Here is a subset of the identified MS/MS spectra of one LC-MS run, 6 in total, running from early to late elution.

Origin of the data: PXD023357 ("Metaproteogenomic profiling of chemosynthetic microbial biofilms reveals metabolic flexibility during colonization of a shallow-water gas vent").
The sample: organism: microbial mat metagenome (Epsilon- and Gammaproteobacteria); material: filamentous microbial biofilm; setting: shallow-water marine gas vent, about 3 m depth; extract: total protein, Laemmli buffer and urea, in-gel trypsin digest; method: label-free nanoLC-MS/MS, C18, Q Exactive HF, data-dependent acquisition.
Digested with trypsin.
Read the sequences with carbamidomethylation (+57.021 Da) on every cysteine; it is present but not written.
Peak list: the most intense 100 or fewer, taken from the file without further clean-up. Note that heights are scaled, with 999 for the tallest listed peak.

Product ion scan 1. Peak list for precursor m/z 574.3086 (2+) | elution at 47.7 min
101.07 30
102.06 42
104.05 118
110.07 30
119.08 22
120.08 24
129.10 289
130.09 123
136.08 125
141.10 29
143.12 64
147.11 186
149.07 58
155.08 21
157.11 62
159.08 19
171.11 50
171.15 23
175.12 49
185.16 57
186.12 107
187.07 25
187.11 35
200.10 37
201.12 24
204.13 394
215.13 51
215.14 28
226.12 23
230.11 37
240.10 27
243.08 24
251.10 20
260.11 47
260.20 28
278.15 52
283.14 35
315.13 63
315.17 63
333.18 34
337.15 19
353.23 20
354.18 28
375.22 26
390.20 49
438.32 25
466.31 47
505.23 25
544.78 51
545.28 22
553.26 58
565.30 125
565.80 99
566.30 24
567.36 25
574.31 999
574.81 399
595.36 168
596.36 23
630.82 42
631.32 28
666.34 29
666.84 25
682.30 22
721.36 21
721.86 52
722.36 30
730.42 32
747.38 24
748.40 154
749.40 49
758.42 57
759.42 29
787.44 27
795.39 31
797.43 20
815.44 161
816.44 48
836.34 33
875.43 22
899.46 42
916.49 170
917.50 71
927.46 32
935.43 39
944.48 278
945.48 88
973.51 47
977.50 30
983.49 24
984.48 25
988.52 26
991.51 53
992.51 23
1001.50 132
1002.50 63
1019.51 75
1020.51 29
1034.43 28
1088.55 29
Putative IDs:
1. RPVIEYGEGK (0.99)
Modifications: none
Formula: C51H82N14O16
Fragment annotation:
147.11  y1
204.13  y2
333.18  y3
390.20  y4
553.26  y5
682.30  y6
795.39  y7
991.51  y9
353.23  b3
466.31  b4
595.36  b5
758.42  b6
815.44  b7
944.48  b8
1001.50  b9
129.10  y1-H2O
130.09  y1-NH3
186.12  y2-H2O
187.11  y2-NH3
315.17  y3-H2O
797.43  b7-H2O
927.46  b8-NH3
983.49  b9-H2O
984.48  b9-NH3
438.32  a4
567.36  a5
730.42  a6
787.44  a7
916.49  a8
973.51  a9
565.30  parent-H2O^2+
574.31  parent^2+
159.08  internal-GE-CO
187.07  internal-GE
102.06  imm. E
136.08  imm. Y
565.80  parent-H2O^2+ isotope
566.30  parent-H2O^2+ 2nd isotope
574.81  parent^2+ isotope
596.36  b5 isotope
759.42  b6 isotope
816.44  b7 isotope
917.50  a8 isotope
945.48  b8 isotope
992.51  y9 isotope
1002.50  b9 isotope

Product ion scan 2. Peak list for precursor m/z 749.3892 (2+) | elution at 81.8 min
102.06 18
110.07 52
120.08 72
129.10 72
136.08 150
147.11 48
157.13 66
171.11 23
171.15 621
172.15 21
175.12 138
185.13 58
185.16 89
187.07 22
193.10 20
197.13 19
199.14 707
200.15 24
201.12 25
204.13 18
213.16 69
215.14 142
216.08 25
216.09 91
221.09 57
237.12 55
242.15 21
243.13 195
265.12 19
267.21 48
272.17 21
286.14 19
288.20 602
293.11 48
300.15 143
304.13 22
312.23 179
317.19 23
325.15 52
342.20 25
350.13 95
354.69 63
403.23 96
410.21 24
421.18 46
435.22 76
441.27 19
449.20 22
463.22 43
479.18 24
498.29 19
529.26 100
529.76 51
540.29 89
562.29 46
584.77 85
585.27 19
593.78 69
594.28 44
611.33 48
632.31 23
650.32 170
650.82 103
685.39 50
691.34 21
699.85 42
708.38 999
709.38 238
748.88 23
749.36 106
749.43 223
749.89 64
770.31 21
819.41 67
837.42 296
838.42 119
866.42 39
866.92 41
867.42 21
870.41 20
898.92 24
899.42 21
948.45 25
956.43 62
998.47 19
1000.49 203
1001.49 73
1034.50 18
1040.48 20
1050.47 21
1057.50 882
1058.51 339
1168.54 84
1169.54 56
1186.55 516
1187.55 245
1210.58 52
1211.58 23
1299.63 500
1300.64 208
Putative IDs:
1. VVLEGYEPAHDLR (0.99)
Modifications: none
Formula: C67H104N18O21
Fragment annotation:
175.12  y1
288.20  y2
403.23  y3
540.29  y4
611.33  y5
708.38  y6
354.69  y6^2+
837.42  y7
1000.49  y8
1057.50  y9
529.26  y9^2+
1186.55  y10
593.78  y10^2+
1299.63  y11
650.32  y11^2+
699.85  y12^2+
199.14  b2
312.23  b3
441.27  b4
498.29  b5
1210.58  b11
819.41  y7-H2O
410.21  y7-H2O^2+
1040.48  y9-NH3
1168.54  y10-H2O
584.77  y10-H2O^2+
691.34  y12-NH3^2+
171.15  a2
185.16  internal-VL-CO
187.07  internal-EG
193.10  internal-GY-CO
213.16  internal-VL
215.14  internal-LE-CO
221.09  internal-GY
243.13  internal-LE
265.12  internal-YE-CO
293.11  internal-YE
300.15  internal-LEG
342.20  internal-VLE
350.13  internal-EGY
421.18  internal-PAHD
463.22  internal-LEGY
479.18  internal-EGYE
102.06  imm. E
110.07  imm. H
136.08  imm. Y
172.15  a2 isotope
200.15  b2 isotope
529.76  y9^2+ isotope
585.27  y10-H2O^2+ isotope
594.28  y10^2+ isotope
650.82  y11^2+ isotope
709.38  y6 isotope
838.42  y7 isotope
1001.49  y8 isotope
1058.51  y9 isotope
1169.54  y10-H2O isotope
1187.55  y10 isotope
1211.58  b11 isotope
1300.64  y11 isotope

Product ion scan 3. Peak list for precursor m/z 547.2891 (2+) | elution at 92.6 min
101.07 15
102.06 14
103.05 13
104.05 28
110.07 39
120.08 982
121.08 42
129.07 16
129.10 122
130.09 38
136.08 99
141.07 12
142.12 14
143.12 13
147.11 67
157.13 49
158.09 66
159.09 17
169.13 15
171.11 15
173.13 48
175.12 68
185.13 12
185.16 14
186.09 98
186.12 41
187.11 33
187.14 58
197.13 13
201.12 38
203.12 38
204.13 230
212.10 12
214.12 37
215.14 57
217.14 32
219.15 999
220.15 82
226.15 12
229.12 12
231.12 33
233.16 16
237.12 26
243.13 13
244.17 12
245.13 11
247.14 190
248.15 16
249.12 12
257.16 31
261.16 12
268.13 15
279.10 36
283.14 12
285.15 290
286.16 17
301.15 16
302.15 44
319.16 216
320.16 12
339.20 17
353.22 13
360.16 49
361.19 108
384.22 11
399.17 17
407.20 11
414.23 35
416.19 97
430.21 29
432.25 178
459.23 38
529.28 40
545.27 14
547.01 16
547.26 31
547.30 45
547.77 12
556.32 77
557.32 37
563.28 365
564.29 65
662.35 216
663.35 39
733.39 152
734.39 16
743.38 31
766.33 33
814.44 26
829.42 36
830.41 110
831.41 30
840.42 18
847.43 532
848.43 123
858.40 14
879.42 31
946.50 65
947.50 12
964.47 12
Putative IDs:
1. FVNAVMLDGK (0.99)
Modifications: none
Formula: C49H80N12O14S
Fragment annotation:
147.11  y1
204.13  y2
319.16  y3
432.25  y4
563.28  y5
662.35  y6
733.39  y7
847.43  y8
946.50  y9
247.14  b2
361.19  b3
129.10  y1-H2O
130.09  y1-NH3
186.12  y2-H2O
187.11  y2-NH3
301.15  y3-H2O
414.23  y4-H2O
545.27  y5-H2O
829.42  y8-H2O
830.41  y8-NH3
219.15  a2
143.12  internal-AV-CO
158.09  internal-NA-CO
171.11  internal-AV
186.09  internal-NA
201.12  internal-LD-CO
203.12  internal-VM-CO
214.12  internal-VN
217.14  internal-ML-CO
229.12  internal-LD
231.12  internal-VM
245.13  internal-ML
285.15  internal-VNA
302.15  internal-AVM
360.16  internal-MLD
384.22  internal-VNAV
416.19  internal-NAVM
459.23  internal-VMLD
104.05  imm. M
120.08  imm. F
121.08  imm. F isotope
220.15  a2 isotope
248.15  b2 isotope
286.16  internal-VNA isotope
320.16  y3 isotope
564.29  y5 isotope
663.35  y6 isotope
734.39  y7 isotope
831.41  y8-NH3 isotope
848.43  y8 isotope
947.50  y9 isotope

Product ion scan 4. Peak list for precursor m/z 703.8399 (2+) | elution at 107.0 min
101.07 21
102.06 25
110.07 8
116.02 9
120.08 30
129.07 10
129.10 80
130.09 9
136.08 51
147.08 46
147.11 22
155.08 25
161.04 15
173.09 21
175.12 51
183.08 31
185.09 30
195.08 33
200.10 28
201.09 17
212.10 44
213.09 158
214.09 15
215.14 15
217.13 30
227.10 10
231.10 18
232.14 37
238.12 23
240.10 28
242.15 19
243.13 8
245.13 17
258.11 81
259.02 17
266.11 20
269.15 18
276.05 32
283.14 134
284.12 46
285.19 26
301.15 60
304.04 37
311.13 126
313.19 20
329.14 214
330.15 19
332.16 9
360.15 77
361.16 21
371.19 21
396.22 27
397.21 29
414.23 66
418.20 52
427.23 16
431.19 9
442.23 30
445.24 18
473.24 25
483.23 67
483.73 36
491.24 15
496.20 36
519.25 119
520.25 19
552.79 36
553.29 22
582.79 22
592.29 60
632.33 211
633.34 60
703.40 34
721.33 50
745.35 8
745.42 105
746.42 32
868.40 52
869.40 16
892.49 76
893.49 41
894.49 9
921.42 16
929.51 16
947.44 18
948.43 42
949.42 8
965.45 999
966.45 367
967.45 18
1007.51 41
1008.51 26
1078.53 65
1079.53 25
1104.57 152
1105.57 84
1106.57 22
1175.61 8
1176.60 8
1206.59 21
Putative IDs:
1. EAGAIPFETMANR (0.99)
Modifications: none
Formula: C60H95N17O20S
Fragment annotation:
175.12  y1
491.24  y4
592.29  y5
721.33  y6
868.40  y7
965.45  y8
483.23  y8^2+
1078.53  y9
1206.59  y11
201.09  b2
258.11  b3
329.14  b4
442.23  b5
947.44  y8-H2O
948.43  y8-NH3
183.08  b2-H2O
240.10  b3-H2O
311.13  b4-H2O
102.06  a1
173.09  a2
301.15  a4
414.23  a5
101.07  internal-AG-CO
129.07  internal-AG
200.10  internal-AGA
213.09  internal-ET-H2O
217.13  internal-PF-CO
231.10  internal-ET
242.15  internal-GAI
245.13  internal-PF
313.19  internal-AGAI
120.08  imm. F
214.09  internal-ET-H2O isotope
330.15  b4 isotope
483.73  y8^2+ isotope
869.40  y7 isotope
949.42  y8-NH3 isotope
966.45  y8 isotope
967.45  y8 2nd isotope
1079.53  y9 isotope

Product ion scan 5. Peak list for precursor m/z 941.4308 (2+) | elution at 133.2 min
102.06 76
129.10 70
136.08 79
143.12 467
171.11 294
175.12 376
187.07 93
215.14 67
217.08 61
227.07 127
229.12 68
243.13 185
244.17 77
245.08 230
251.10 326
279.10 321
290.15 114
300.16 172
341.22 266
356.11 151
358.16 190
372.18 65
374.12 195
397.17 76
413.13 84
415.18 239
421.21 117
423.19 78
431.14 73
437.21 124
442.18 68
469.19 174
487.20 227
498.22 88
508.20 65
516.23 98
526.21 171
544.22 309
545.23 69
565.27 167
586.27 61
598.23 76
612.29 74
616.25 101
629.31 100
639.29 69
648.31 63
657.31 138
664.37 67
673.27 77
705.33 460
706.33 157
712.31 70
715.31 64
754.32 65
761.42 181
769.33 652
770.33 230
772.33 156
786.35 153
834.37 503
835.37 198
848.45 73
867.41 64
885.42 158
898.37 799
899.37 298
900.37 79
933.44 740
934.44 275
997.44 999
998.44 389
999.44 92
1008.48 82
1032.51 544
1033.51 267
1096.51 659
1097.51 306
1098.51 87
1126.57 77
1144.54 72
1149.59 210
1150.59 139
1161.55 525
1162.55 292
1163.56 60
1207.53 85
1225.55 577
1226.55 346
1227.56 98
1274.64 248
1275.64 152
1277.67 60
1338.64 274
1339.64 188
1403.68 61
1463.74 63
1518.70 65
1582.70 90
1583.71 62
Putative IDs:
1. GIEDELEVVEGM[Oxidation]QFDR (0.99)
Modifications: oxidation on M12
Formula: C79H124N20O31S
Fragment annotation:
175.12  y1
290.15  y2
437.21  y3
565.27  y4
712.31  y5
769.33  y6
898.37  y7
997.44  y8
1096.51  y9
1225.55  y10
1338.64  y11
1582.70  y13
171.11  b2
300.16  b3
415.18  b4
544.22  b5
657.31  b6
786.35  b7
885.42  b8
648.31  y5-CH4SO
705.33  y6-CH4SO
834.37  y7-CH4SO
933.44  y8-CH4SO
1032.51  y9-CH4SO
1161.55  y10-CH4SO
1207.53  y10-H2O
1274.64  y11-CH4SO
1403.68  y12-CH4SO
1518.70  y13-CH4SO
397.17  b4-H2O
526.21  b5-H2O
639.29  b6-H2O
867.41  b8-H2O
143.12  a2
516.23  a5
629.31  a6
187.07  internal-EG
215.14  internal-IE-CO
217.08  internal-ED-CO
227.07  internal-ED-H2O
229.12  internal-EV
243.13  internal-IE
245.08  internal-ED
356.11  internal-EDE-H2O
358.16  internal-IED
372.18  internal-ELE
374.12  internal-EDE
487.20  internal-IEDE
102.06  imm. E
545.23  b5 isotope
706.33  y6-CH4SO isotope
770.33  y6 isotope
835.37  y7-CH4SO isotope
899.37  y7 isotope
900.37  y7 2nd isotope
934.44  y8-CH4SO isotope
998.44  y8 isotope
999.44  y8 2nd isotope
1033.51  y9-CH4SO isotope
1097.51  y9 isotope
1098.51  y9 2nd isotope
1162.55  y10-CH4SO isotope
1163.56  y10-CH4SO 2nd isotope
1226.55  y10 isotope
1227.56  y10 2nd isotope
1275.64  y11-CH4SO isotope
1339.64  y11 isotope
1583.71  y13 isotope

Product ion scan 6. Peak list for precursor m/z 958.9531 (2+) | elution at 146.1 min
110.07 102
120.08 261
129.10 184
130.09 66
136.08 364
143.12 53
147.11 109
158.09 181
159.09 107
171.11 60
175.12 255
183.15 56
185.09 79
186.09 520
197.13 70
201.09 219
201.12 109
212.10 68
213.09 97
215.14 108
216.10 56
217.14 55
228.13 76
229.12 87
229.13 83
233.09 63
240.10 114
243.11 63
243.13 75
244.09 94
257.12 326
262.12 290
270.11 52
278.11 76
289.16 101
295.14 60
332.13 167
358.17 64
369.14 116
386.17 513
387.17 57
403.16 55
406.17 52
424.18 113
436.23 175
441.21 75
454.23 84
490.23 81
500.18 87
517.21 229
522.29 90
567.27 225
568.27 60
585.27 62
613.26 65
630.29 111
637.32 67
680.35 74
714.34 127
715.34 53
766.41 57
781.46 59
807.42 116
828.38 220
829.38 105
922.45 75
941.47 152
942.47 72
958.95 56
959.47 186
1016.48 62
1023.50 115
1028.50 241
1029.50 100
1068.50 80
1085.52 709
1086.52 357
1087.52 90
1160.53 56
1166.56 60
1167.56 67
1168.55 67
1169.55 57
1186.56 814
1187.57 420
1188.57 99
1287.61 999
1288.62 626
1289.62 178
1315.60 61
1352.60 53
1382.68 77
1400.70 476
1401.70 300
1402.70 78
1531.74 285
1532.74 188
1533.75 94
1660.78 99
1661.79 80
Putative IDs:
1. NAAEMLTTGSLNFMFNR (0.99)
Modifications: none
Formula: C82H129N23O26S2
Fragment annotation:
175.12  y1
289.16  y2
436.23  y3
567.27  y4
714.34  y5
828.38  y6
941.47  y7
1028.50  y8
1085.52  y9
1186.56  y10
1287.61  y11
1400.70  y12
1531.74  y13
1660.78  y14
186.09  b2
257.12  b3
386.17  b4
517.21  b5
630.29  b6
1068.50  y9-NH3
1168.55  y10-H2O
585.27  y10-NH3^2+
1382.68  y12-H2O
240.10  b3-NH3
369.14  b4-NH3
500.18  b5-NH3
613.26  b6-NH3
158.09  a2
229.13  a3
358.17  a4
958.95  parent^2+
197.13  internal-LT-H2O
201.09  internal-AE
201.12  internal-SL
215.14  internal-LT
228.13  internal-LN
262.12  internal-NF
332.13  internal-AEM
403.16  internal-AAEM
120.08  imm. F
387.17  b4 isotope
568.27  y4 isotope
715.34  y5 isotope
829.38  y6 isotope
942.47  y7 isotope
1029.50  y8 isotope
1086.52  y9 isotope
1087.52  y9 2nd isotope
1169.55  y10-H2O isotope
1187.57  y10 isotope
1188.57  y10 2nd isotope
1288.62  y11 isotope
1289.62  y11 2nd isotope
1401.70  y12 isotope
1402.70  y12 2nd isotope
1532.74  y13 isotope
1533.75  y13 2nd isotope
1661.79  y14 isotope